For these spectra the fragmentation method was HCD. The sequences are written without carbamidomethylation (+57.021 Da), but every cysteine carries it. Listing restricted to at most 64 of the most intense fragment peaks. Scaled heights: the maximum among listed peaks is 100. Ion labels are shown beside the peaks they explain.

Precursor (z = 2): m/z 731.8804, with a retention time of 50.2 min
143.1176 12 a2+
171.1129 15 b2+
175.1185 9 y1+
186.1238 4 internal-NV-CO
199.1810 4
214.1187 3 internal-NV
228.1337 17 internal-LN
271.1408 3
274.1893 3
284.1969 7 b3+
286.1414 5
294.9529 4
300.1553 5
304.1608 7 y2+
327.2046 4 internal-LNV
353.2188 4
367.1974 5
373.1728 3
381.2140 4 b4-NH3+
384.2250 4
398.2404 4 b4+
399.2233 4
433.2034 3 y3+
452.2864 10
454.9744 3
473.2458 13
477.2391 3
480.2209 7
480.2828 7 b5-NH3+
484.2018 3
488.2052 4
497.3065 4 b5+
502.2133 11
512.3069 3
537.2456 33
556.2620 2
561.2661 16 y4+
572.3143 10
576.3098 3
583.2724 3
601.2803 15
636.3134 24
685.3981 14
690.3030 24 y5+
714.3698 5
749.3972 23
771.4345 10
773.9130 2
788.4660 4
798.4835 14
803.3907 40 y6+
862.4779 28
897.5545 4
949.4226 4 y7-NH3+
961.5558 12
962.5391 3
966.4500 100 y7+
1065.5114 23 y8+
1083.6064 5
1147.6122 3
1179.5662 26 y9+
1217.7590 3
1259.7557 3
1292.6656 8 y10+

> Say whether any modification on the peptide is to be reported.
No, nothing to report.

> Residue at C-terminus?
R, that is, arginine.

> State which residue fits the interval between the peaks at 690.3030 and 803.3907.
Taking the difference yields 113.0877, in agreement with leucine or isoleucine (L/I), residue mass 113.0841.

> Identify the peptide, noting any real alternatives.
GLLNVYLEQEER, near certain, 99%